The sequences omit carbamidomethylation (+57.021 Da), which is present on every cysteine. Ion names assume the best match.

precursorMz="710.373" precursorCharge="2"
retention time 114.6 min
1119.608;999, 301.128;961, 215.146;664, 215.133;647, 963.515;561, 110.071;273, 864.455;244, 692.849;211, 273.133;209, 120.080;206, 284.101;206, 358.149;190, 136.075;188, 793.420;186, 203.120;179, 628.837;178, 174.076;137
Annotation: y7 793.42 | y8 +A 864.46 | y9 +V 963.52 | y11 +GV 1119.61 | y12^2+ +H 628.84 | b2 +YH 301.13 | b3 +G 358.15 | a2 273.13 | H immonium 110.07 | F immonium 120.08 | Y immonium 136.08
Call: YHGVVAAFADTLR 99%
Chemical formula: C65H98N18O18 | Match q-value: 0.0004 | Neutral mass: 1418.731 Da | Order taken from the database: A7-R13

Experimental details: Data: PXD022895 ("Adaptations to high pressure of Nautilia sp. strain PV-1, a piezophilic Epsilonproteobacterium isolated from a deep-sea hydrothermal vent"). This one is from Nautilia sp. PV-1. Conditions of this sample: strain: PV-1; material: cells; genome: NZ_CP026530. The protease used was trypsin. Acquired on Q Exactive HF.